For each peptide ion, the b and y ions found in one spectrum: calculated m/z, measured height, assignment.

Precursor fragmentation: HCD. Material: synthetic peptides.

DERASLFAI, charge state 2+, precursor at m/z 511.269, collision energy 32
132.102 57 y(1)
203.139 39 y(2)
245.077 1 b(2)
336.669 1 b(6)++
350.207 2 y(3)
401.178 3 b(3)
410.203 2 b(7)++
472.215 2 b(4)
559.247 10 b(5)
672.331 70 b(6)
819.400 100 b(7)
890.437 63 b(8)

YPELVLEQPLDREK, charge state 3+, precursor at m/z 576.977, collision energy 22
147.113 3 y(1)
216.632 11 y(3)++
261.123 23 b(2)
274.145 1 y(4)++
276.155 1 y(2)
379.214 40 y(6)++
390.166 11 b(3)
432.257 3 y(3)
443.243 15 y(7)++
503.250 9 b(4)
507.764 10 y(8)++
547.283 8 y(4)
564.306 32 y(9)++
602.318 16 b(5)
613.841 37 y(10)++
660.367 5 y(5)
670.383 34 y(11)++
715.403 13 b(6)
727.388 1 b(12)++
734.904 100 y(12)++
757.420 46 y(6)
783.430 94 y(13)++
791.909 5 b(13)++
844.445 16 b(7)
885.479 2 y(7)
972.504 10 b(8)
1014.521 1 y(8)
1127.605 1 y(9)
1297.667 2 b(11)

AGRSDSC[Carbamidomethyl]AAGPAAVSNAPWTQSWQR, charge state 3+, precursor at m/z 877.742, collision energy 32
175.119 11 y(1)
285.167 2 b(3)
303.178 8 y(2)
367.648 2 b(7)++
403.167 3 b(8)++
438.685 3 b(9)++
467.196 11 b(10)++
487.226 9 b(5)
489.257 6 y(3)
515.722 20 b(11)++
544.767 23 y(8)++
551.241 33 b(12)++
574.258 2 b(6)
576.289 17 y(4)
580.286 5 y(9)++
586.759 19 b(13)++
636.294 2 b(14)++
679.810 2 b(15)++
704.347 12 y(5)
734.289 5 b(7)
736.831 1 b(16)++
772.350 15 b(17)++
805.395 28 y(6)
849.921 2 y(15)++
876.363 32 b(9)
878.432 39 y(16)++
933.384 45 b(10)
991.474 13 y(7)
1030.437 1 b(11)
1088.527 100 y(8)
1101.474 11 b(12)
1159.564 16 y(9)
1172.511 18 b(13)
1271.580 7 b(14)
1273.607 15 y(10)
1358.612 3 b(15)
1360.639 30 y(11)
1459.708 6 y(12)
1472.655 4 b(16)
1530.745 3 y(13)
1543.692 9 b(17)

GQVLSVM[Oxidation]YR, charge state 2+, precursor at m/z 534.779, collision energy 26
175.119 2 y(1)
186.087 88 b(2)
285.156 54 b(3)
336.163 1 y(5)++
338.182 4 y(2)
392.705 3 y(6)++
398.240 7 b(4)
442.239 6 y(7)++
485.218 9 y(3)
485.272 3 b(5)
506.268 1 y(8)++
584.286 18 y(4)
671.318 85 y(5)
731.376 1 b(7)
784.402 100 y(6)
883.471 60 y(7)

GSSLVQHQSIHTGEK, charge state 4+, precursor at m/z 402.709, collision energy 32
145.061 37 b(2)
147.113 72 y(1)
167.092 5 y(3)++
286.145 30 y(5)++
333.177 37 y(3)
386.203 7 y(7)++
421.886 12 y(11)+++
434.225 83 y(4)
450.233 11 y(8)++
459.581 9 y(12)+++
518.762 100 y(9)++
519.272 54 b(10)++
571.283 55 y(5)
582.791 10 y(10)++
632.326 31 y(11)++
684.367 8 y(6)
771.400 51 y(7)
899.458 21 y(8)
1036.517 11 y(9)
1037.537 9 b(10)

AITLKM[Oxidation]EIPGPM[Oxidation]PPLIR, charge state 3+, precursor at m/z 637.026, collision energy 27
175.119 6 y(1)
185.128 7 b(2)
286.176 2 b(3)
298.200 3 y(5)++
399.260 1 b(4)
402.220 3 b(7)++
420.244 18 y(7)++
448.755 3 y(8)++
458.762 3 b(8)++
497.281 100 y(9)++
498.340 1 y(4)
527.355 1 b(5)
535.799 2 b(10)++
553.823 1 y(10)++
595.393 24 y(5)
618.344 2 y(11)++
657.843 1 b(12)++
674.391 1 b(6)
742.428 2 y(6)
755.910 1 y(13)++
803.433 17 b(7)
811.438 1 b(15)++
812.452 1 y(14)++
839.481 4 y(7)
862.976 9 y(15)++
896.502 7 y(8)
916.517 25 b(8)
993.555 28 y(9)
1070.591 5 b(10)
1314.680 1 b(12)

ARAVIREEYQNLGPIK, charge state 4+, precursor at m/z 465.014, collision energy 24
147.113 15 y(1)
179.128 5 y(3)++
207.639 2 y(4)++
260.197 4 y(2)
264.181 3 y(5)++
299.183 1 b(3)
321.203 1 y(6)++
334.222 1 b(6)++
357.250 19 y(3)
398.251 2 b(4)
398.743 2 b(7)++
406.219 3 b(10)+++
414.271 66 y(4)
444.234 4 b(11)+++
463.264 41 b(8)++
481.928 2 b(12)+++
527.355 13 y(5)
544.796 55 b(9)++
608.825 48 b(10)++
641.398 14 y(6)
665.847 100 b(11)++
722.389 2 b(12)++
750.900 8 b(13)++

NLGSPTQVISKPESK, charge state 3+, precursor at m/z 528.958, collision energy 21
147.113 1 y(1)
228.134 17 b(2)
234.145 1 y(2)
285.156 1 b(3)
372.188 2 b(4)
394.729 1 y(7)++
460.240 1 y(4)
508.293 1 y(9)++
558.817 1 y(10)++
570.288 1 b(6)
588.335 1 y(5)
607.343 18 y(11)++
650.859 7 y(12)++
675.367 1 y(6)
676.364 1 b(13)++
679.370 100 y(13)++
698.347 1 b(7)
719.880 1 b(14)++
735.912 2 y(14)++
788.451 1 y(7)
797.415 1 b(8)
887.520 1 y(8)
1015.578 1 y(9)

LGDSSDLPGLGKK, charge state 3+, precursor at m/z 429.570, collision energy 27
147.113 5 y(1)
171.113 8 b(2)
275.208 2 y(2)
286.140 6 b(3)
300.197 51 y(6)++
332.229 9 y(3)
356.739 6 y(7)++
373.172 5 b(4)
414.253 1 y(8)++
445.313 5 y(4)
457.769 6 y(9)++
460.204 1 b(5)
501.285 19 y(10)++
502.335 25 y(5)
558.798 15 y(11)++
575.231 38 b(6)
587.309 56 y(12)++
599.388 100 y(6)
688.315 4 b(7)
712.472 12 y(7)
827.499 11 y(8)
842.389 1 b(9)
914.531 8 y(9)
1001.563 4 y(10)

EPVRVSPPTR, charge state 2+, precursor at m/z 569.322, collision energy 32
175.119 22 y(1)
373.219 2 y(3)
406.741 1 y(7)++
431.743 1 b(8)++
456.275 3 y(8)++
470.272 6 y(4)
482.267 3 b(9)++
482.272 3 b(4)
504.801 100 y(9)++
557.304 13 y(5)
656.373 10 y(6)
668.373 4 b(6)
963.526 10 b(9)

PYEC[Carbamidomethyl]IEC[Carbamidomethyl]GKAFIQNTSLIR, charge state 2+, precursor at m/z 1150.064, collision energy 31
175.119 31 y(1)
261.123 24 b(2)
288.203 6 y(2)
390.166 44 b(3)
488.319 8 y(4)
550.197 57 b(4)
589.367 10 y(5)
663.281 25 b(5)
703.410 22 y(6)
754.406 7 y(13)++
792.323 30 b(6)
818.927 9 y(14)++
831.468 54 y(7)
944.552 40 y(8)
952.354 10 b(7)
955.485 50 y(16)++
1020.006 53 y(17)++
1091.621 60 y(9)
1101.538 42 y(18)++
1137.470 21 b(9)
1162.658 100 y(10)
1208.507 28 b(10)
1290.753 27 y(11)
1347.774 72 y(12)
1355.576 16 b(11)
1468.660 16 b(12)
1507.805 65 y(13)
1596.719 6 b(13)
1636.848 80 y(14)
1749.932 18 y(15)
1909.962 12 y(16)

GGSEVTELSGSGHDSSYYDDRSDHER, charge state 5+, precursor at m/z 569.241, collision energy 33
115.050 3 b(2)
175.119 25 y(1)
186.087 6 y(4)+++
202.082 9 b(3)
331.125 8 b(4)
400.194 17 y(6)++
430.193 7 b(5)
441.220 17 y(3)
457.707 46 y(7)++
531.241 5 b(6)
594.575 13 y(14)+++
596.753 9 y(9)++
613.582 9 y(15)+++
642.593 9 y(16)+++
643.279 14 y(5)
660.284 20 b(7)
661.600 45 y(17)+++
678.284 8 y(10)++
690.611 100 y(18)+++
728.306 29 y(19)+++
765.316 32 y(12)++
822.830 22 y(13)++
991.897 7 y(17)++
1035.413 8 y(18)++